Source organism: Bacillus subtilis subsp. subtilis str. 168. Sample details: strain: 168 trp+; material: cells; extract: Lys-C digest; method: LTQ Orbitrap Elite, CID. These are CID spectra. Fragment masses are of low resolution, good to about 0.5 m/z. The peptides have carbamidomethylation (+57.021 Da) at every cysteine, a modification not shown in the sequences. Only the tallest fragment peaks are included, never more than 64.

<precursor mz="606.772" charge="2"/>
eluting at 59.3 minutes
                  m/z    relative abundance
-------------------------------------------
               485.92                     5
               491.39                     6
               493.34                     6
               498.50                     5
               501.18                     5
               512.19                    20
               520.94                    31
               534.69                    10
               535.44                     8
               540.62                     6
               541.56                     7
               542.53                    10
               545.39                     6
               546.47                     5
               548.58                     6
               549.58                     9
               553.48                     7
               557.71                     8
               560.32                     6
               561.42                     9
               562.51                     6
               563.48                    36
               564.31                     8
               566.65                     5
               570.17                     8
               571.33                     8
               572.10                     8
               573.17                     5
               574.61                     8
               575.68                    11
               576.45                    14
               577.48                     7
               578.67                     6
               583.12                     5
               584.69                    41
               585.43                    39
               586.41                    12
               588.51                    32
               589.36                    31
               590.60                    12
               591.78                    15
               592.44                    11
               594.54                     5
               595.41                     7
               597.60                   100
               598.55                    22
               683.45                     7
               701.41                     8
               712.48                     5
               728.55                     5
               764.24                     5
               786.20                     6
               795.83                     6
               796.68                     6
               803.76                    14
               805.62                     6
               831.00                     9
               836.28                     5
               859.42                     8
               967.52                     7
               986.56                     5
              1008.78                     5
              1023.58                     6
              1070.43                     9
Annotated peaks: -
Plausible peptides: no peptide assigned
Measured neutral mass: 1211.529 Da